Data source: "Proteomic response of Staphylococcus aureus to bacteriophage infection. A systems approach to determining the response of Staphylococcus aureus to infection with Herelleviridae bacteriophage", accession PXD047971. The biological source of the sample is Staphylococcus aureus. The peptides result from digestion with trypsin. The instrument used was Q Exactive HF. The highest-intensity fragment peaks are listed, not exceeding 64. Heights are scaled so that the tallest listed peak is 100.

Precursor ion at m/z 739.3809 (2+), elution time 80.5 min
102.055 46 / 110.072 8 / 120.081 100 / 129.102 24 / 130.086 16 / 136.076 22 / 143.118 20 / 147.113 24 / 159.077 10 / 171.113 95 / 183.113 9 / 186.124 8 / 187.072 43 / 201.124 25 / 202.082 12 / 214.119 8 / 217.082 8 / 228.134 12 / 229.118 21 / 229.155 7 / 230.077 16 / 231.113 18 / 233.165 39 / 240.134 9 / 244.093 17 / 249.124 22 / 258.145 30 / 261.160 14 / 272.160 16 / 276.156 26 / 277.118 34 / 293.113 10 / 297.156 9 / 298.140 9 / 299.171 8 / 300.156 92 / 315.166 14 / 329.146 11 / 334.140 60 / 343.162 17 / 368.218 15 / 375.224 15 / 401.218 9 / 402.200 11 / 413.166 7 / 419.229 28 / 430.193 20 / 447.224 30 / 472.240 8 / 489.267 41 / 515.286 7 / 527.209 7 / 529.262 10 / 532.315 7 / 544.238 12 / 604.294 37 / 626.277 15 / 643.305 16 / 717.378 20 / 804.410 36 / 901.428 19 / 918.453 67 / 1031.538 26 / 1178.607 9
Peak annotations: y1 = 147.113, y2 = 276.156, y3 = 375.224, y4 = 489.267, y5 = 604.294, y6 = 717.378, y7 = 804.410, y8 = 918.453, y9 = 1031.538, y10 = 1178.607, b2 = 171.113, b3 = 300.156, b4 = 447.224, y1-18 = 129.102, y1-17 = 130.086, y2-18 = 258.145, y4-17 = 472.240, y8-17 = 901.428, a2 = 143.118, a3 = 272.160, a4 = 419.229, int GE-28 = 159.077, int SL-18 = 183.113, int NV-28 = 186.124, int GE = 187.072, int SL = 201.124, int NS = 202.082, int NV = 214.119, int IN = 228.134, int LD = 229.118, int DN = 230.077, int FI-28 = 233.165, int EF-28 = 249.124, int FI = 261.160, int EF = 277.118, int INS-18 = 297.156, int INS = 315.166, int DNV = 329.146, int GEF = 334.140, int LDN = 343.162, int NSLD = 430.193, Imm-E = 102.055, Imm-F = 120.081
Top candidate: LGEFINSLDNVEK
Chance of being right: 99%
Modified residues: none; Formula: C65H104N16O23; Precursor error: +0.8 ppm; Matched intensity: 84%; Bonds covered: 11 of 12; Source protein: Pyruvate formate-lyase-activating enzyme (pflA, Q99WZ6); Residues: 188-200; Species: Staphylococcus aureus; Order not shown by the fragments: L1-G2